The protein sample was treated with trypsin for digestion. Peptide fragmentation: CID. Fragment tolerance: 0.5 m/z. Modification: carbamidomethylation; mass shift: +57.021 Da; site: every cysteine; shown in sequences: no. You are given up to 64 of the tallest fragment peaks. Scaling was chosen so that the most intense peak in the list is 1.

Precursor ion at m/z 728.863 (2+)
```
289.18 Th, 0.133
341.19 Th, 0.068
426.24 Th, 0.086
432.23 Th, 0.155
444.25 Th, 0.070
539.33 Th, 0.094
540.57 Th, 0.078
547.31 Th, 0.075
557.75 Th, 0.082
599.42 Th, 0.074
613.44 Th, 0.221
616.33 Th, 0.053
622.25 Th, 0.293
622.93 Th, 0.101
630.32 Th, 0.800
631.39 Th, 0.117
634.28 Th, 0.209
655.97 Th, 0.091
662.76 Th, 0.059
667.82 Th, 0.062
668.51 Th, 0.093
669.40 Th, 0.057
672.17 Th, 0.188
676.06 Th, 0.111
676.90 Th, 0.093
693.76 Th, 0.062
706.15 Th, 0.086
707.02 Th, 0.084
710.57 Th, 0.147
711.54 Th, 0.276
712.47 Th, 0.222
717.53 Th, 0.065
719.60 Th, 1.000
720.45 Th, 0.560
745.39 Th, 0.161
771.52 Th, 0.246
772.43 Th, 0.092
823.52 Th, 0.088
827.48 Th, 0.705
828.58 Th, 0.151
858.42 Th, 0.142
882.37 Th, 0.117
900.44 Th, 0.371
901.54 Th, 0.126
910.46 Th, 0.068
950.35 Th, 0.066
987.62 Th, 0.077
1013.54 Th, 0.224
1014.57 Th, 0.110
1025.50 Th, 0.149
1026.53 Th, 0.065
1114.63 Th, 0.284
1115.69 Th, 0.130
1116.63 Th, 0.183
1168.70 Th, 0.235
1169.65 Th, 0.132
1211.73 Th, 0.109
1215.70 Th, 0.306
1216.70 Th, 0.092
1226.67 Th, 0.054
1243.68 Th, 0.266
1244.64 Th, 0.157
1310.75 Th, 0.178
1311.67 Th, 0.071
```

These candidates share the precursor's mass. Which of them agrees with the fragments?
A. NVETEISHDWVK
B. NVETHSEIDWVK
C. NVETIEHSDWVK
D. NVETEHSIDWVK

Choice C (NVETIEHSDWVK).

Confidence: probable
Peak annotations: y3 +WVK (432.23), y4 +D (547.31), y5 +S (634.28), y6 +H (771.52), y7 +E (900.44), y8 +I (1013.54), y9 +T (1114.63), y9^2+ (557.75), y10 +E (1243.68), y10^2+ (622.25), y11^2+ +V (672.17), b4 (444.25), b7 +IEH (823.52), b8 +S (910.46), b9 +D (1025.50), b11 +WV (1310.75), b11^2+ (655.97), y5-H2O (616.33), y10-NH3 (1226.67), b4-H2O (426.24), b5-H2O (539.33), precursor-H2O^2+ (719.60), y6 iso1 (772.43), y7 iso1 (901.54), y8 iso1 (1014.57), b9 iso1 (1026.53), y9 iso1 (1115.69), y10 iso1 (1244.64), b11 iso1 (1311.67)